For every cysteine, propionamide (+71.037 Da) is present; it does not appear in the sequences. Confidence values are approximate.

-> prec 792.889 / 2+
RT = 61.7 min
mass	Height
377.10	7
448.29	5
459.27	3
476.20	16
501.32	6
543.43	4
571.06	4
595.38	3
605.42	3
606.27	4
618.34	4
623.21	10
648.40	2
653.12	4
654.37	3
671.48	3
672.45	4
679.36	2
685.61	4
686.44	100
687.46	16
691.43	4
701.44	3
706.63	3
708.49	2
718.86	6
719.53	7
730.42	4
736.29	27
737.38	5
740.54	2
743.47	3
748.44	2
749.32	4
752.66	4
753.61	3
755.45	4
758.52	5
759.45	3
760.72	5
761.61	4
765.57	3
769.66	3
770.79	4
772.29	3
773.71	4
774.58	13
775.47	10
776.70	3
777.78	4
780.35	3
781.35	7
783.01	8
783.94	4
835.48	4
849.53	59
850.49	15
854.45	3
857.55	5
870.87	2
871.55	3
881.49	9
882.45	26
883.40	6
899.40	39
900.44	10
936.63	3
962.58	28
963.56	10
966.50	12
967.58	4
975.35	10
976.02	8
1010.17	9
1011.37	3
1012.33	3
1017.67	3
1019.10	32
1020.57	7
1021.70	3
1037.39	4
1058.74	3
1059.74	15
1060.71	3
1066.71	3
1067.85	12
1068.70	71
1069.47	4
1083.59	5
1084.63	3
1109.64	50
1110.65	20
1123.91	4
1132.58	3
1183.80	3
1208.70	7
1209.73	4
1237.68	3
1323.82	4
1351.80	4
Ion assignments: 686.44 [y6], 849.53 [y7], 1109.64 [y9], 899.40 [b7], 962.58 [y8], 736.29 [b6], 882.45 [b7-NH3], 1110.65 [y9 13C], 687.46 [y6 13C], 476.20 [b4 or y4], 850.49 [y7 13C], 623.21 [b5], 900.44 [b7 13C], 963.56 [y8 13C], 881.49 [b7-H2O], 377.10 [b3], 1208.70 [y10], 883.40 [b7-NH3 13C], 448.29 [a4], 737.38 [b6 13C], 606.27 [b5-NH3], 1351.80 [b11], 1237.68 [b10], 595.38 [a5]
Call: M(ox)NDVFLYPLQNSK 0.99
Elemental formula: C71H109N17O22S
From protein: Transcription-repair-coupling factor (mfd, Q181A0)
Location: 1-13
Species: Clostridioides difficile

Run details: Sample species: Clostridioides difficile 630. Experimental condition: strain: 630Δerm; material: cells; extract: cytosolic protein fraction; medium: brain heart infusion (BHI) complex medium; time: late exponential phase; internal standard: 15N-labelled cells grown on 15N-CDCM. Cleaved with trypsin. The fragmentation method was CID, and the measurements were made on LTQ Orbitrap Velos. Fragments were measured at unit resolution, so match them within 0.5 m/z.